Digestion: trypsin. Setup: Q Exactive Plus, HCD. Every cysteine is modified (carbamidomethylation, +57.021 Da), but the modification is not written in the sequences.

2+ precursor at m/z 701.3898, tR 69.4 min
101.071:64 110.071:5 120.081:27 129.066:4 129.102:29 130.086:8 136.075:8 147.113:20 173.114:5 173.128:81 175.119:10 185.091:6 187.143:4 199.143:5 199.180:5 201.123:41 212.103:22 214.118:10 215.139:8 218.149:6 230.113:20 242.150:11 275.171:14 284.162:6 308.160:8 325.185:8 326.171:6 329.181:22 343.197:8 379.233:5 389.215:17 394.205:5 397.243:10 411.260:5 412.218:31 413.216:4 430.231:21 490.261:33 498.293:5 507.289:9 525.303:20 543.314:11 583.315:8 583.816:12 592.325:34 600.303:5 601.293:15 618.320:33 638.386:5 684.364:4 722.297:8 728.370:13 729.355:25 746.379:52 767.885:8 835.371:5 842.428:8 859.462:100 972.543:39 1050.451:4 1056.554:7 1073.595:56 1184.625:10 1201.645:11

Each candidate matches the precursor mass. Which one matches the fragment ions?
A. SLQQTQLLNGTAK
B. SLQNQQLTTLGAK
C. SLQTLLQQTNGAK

Option C. Match counts for b and y ions: 8 for A, 8 for B and 16 for C.

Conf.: near certain, 99%
Fragment annotation:
ion	m/z
y(1)	147.113
y(2)	218.149
y(3)	275.171
y(4)	389.215
y(5)	490.261
y(6)	618.320
y(7)	746.379
y(8)	859.462
y(9)	972.543
y(10)	1073.595
y(11)	1201.645
b(2)	201.123
b(3)	329.181
b(4)	430.231
b(5)	543.314
b(11)	1184.625
y(1)-H2O	129.102
y(1)-NH3	130.086
y(6)-H2O	600.303
y(6)-NH3	601.293
y(7)-H2O	728.370
y(7)-NH3	729.355
y(8)-NH3	842.428
y(11)-H2O++	592.325
b(4)-H2O	412.218
b(5)-H2O	525.303
b(6)-H2O	638.386
a(2)	173.128
int. GA	129.066
int. TL-CO	187.143
int. QT-H2O	212.103
int. TL	215.139
int. QT	230.113
int. LQ	242.150
int. LQT-H2O	325.185
int. LQT	343.197
immonium Q	101.071